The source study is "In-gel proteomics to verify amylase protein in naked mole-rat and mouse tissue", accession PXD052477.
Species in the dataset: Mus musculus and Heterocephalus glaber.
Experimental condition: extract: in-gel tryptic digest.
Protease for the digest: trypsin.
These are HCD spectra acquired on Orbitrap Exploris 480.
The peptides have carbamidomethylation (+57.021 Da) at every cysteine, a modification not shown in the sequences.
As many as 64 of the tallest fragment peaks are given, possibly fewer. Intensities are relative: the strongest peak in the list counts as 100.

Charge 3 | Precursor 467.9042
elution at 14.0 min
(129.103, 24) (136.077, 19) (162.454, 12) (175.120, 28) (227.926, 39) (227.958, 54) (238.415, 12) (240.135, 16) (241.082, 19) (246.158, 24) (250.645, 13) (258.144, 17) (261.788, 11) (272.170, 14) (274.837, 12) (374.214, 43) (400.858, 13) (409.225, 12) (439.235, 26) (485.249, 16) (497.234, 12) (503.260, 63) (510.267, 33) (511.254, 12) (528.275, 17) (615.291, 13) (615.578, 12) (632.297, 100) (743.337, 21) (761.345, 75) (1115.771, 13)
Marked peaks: 175.120 is y1, 240.135 is b2-H2O, 246.158 is y2, 258.144 is b2, 374.214 is y3, 439.235 is b4-H2O, 485.249 is y4-H2O, 503.260 is y4, 510.267 is b5-H2O, 511.254 is b5-NH3, 528.275 is b5, 632.297 is y5, 743.337 is y6-H2O, 761.345 is y6
Ranking:
1. EKQAALEEEQAR (prob. 0.99)
Modifications: none; Molecular formula: C57H96N18O23; Calculated monoisotopic mass: 1400.6896 Da; Mass error: +0.9 ppm; Bonds covered: 8 of 11; Observed mass: 1400.691 Da